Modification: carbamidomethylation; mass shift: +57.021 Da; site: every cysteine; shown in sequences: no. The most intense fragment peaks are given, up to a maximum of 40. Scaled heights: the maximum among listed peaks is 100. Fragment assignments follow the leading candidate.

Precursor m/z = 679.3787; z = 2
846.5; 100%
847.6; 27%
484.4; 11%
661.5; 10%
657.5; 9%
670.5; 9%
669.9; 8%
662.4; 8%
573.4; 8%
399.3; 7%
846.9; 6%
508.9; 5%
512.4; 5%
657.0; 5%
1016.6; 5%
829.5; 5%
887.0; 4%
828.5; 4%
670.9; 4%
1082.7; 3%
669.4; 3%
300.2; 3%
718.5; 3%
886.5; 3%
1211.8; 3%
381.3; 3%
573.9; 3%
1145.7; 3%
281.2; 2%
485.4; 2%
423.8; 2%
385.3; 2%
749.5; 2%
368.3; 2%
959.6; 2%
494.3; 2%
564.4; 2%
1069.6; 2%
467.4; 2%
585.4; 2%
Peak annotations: 749.5 -> y6 | 846.5 -> y7 | 423.8 -> y7^2 | 959.6 -> y8 | 1016.6 -> y9 | 508.9 -> y9^2 | 1145.7 -> y10 | 573.4 -> y10^2 | 399.3 -> b4 | 512.4 -> b5 | 1082.7 -> b10 | 1211.8 -> b11 | 828.5 -> y7-H2O | 829.5 -> y7-NH3 | 381.3 -> b4-H2O | 494.3 -> b5-H2O | 484.4 -> a5 | 670.5 -> precursor-H2O^2
Assignment: VLQ[Deamidated]GIPMSRVEK [confident]
Mods: deamidation on Q3; Bonds covered: 7 of 11; Precursor neutral mass: 1356.743 Da; Order not fixed by the main ion series: V1-L2, M7-V10

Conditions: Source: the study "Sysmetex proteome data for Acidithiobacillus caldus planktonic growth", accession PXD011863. Source species: Acidithiobacillus caldus. The sample: material: planktonic cells. The protease used was trypsin. The mass spectrometer was LTQ Orbitrap Elite. Fragments were measured at unit resolution, so match them within 0.5 m/z.